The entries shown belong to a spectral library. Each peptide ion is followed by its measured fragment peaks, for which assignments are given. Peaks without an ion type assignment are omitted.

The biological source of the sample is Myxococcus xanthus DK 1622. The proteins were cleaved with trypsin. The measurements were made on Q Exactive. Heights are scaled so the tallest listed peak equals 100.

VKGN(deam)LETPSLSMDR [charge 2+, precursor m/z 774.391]
175.119, 39 (y1); 199.108, 3 (int(TP)); 201.124, 6 (int(SL)); 228.171, 30 (b2);
285.192, 6 (b3); 286.140, 3 (int(GN(deam)L)); 301.150, 17 (int(KGN(deam))); 400.220, 28 (b4);
508.220, 7 (y4); 513.307, 3 (b5); 642.348, 3 (b6); 724.855, 33 (y13++);
743.386, 3 (b7); 765.382, 9 (p-H2O++); 805.386, 47 (y7); 906.434, 31 (y8);
1017.473, 3 (y9-H2O); 1035.478, 37 (y9); 1148.560, 57 (y10); 1263.592, 17 (y11);
1302.599, 4 (y12-H2O); 1320.611, 100 (y12)
P(correct): 99%

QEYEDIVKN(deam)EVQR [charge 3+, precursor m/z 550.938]
136.076, 100 (Imm-Y); 158.092, 6 (y1-NH3); 175.119, 35 (y1); 240.098, 7 (b2-H2O);
241.082, 8 (b2-NH3); 265.118, 8 (int(EY-CO)); 293.113, 9 (int(EY)); 387.709, 12 (y6++);
402.246, 11 (y3); 408.140, 14 (int(YED)); 437.244, 8 (y7++); 531.288, 23 (y4);
606.814, 8 (y10-H2O++); 615.818, 8 (y10++); 646.316, 62 (y5); 647.229, 22 (b5-H2O);
697.351, 12 (y11++); 760.312, 11 (b6-H2O); 774.409, 31 (y6); 873.484, 11 (y7)
P(correct): 99%